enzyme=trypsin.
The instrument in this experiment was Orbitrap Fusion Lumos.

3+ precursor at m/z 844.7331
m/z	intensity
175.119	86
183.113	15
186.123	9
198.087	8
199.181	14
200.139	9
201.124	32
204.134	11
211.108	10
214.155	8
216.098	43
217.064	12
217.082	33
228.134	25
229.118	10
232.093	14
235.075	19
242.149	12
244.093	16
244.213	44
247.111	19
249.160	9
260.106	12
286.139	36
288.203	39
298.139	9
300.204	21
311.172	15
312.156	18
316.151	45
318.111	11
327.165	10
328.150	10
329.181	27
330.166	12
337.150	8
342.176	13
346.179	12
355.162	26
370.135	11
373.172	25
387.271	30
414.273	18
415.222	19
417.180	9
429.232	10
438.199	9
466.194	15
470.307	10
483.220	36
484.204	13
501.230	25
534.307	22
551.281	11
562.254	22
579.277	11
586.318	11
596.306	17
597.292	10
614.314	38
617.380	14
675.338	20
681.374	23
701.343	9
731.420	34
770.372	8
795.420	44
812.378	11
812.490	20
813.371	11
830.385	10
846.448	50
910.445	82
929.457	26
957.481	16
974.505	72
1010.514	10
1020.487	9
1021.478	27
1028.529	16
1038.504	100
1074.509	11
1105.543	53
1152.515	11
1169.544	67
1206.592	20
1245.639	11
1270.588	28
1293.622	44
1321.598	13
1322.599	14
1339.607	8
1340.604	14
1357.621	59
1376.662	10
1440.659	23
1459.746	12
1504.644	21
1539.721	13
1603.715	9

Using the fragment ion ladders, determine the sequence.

Charge 3+ and m/z 844.7331 put the neutral mass of the precursor at 2531.177 Da.

y series, reading in from the C-terminus, initial value water plus a proton (19.018):
y1 175.119: +156.101 = R
y2 288.203: +113.084 = L/I
y3 387.271: +99.068 = V
y4 534.307: +147.036 = M(+15.99)
y5 681.374: +147.067 = F
y6 795.420: +114.046 = N
y7 910.445: +115.025 = D
y8 1038.504: +128.059 = Q
y9 1169.544: +131.040 = M
y10 1270.588: +101.044 = T
y11 1357.621: +87.033 = S
y13 1603.715: +246.094 = a gap consistent with M(+15.99) + V
Going from the last y ion to the whole peptide (MH+): 928.47 = an unresolved gap

b series, read from the N-terminus, starting from a proton (1.007):
b? 286.139: +285.132 = a gap consistent with E + R, or V + W
b? 373.172: +87.033 = S
b? 501.230: +128.058 = Q
b? 614.314: +113.084 = L/I
b? 701.343: +87.029 = S
b? 830.385: +129.042 = E
b? 929.457: +99.072 = V
b? 1028.529: +99.072 = V

Given the precursor mass, the b ion at 1028.529 and the y ion at 1357.621 break bonds that are 147.04 apart: M(+15.99)

So far the sequence reads [gap 285.132]SQLSEVVM[Oxidation]STMQDNFM[Oxidation]VLR, with masses in place of the unread parts. I and L are not distinguished.

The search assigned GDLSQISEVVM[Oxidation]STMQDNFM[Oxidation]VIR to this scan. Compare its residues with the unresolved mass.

285.132 = GDL (calculated 285.132)
The whole peptide comes to 2531.171 Da, against 2531.177 measured.

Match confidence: near certain
Fragment annotation: 175.119 y1 | 183.113 LS-H2O internal | 198.087 SQ-H2O internal | 201.124 LS internal | 214.155 QI-CO internal | 216.098 SQ internal | 217.064 M[Oxidation]S-H2O internal | 217.082 SE internal | 229.118 DL internal | 235.075 M[Oxidation]S internal | 242.149 QI internal | 244.093 QD internal | 247.111 VM[Oxidation] internal | 260.106 MQ internal | 286.139 b3 | 288.203 y2 | 298.139 DLS-H2O internal | 311.172 LSQ-H2O internal | 312.156 ISE-H2O internal | 316.151 DLS internal | 329.181 LSQ internal | 330.166 ISE internal | 346.179 VVM[Oxidation] internal | 355.162 b4-H2O | 373.172 b4 | 387.271 y3 | 415.222 SEVV internal | 429.232 ISEV internal | 470.307 y4-CH4SO | 483.220 b5-H2O | 484.204 b5-NH3 | 501.230 b5 | 534.307 y4 | 586.318 a6 | 596.306 b6-H2O | 597.292 b6-NH3 | 614.314 b6 | 617.380 y5-CH4SO | 681.374 y5 | 701.343 b7 | 731.420 y6-CH4SO | 795.420 y6 | 812.378 b8-H2O | 830.385 b8 | 846.448 y7-CH4SO | 910.445 y7 | 929.457 b9 | 974.505 y8-CH4SO | 1010.514 b10-H2O | 1020.487 y8-H2O | 1021.478 y8-NH3 | 1028.529 b10 | 1038.504 y8 | 1105.543 y9-CH4SO | 1152.515 y9-NH3 | 1169.544 y9 | 1206.592 y10-CH4SO | 1270.588 y10 | 1293.622 y11-CH4SO | 1339.607 y11-H2O | 1340.604 y11-NH3 | 1357.621 y11 | 1440.659 y12-CH4SO | 1539.721 y13-CH4SO | 1603.715 y13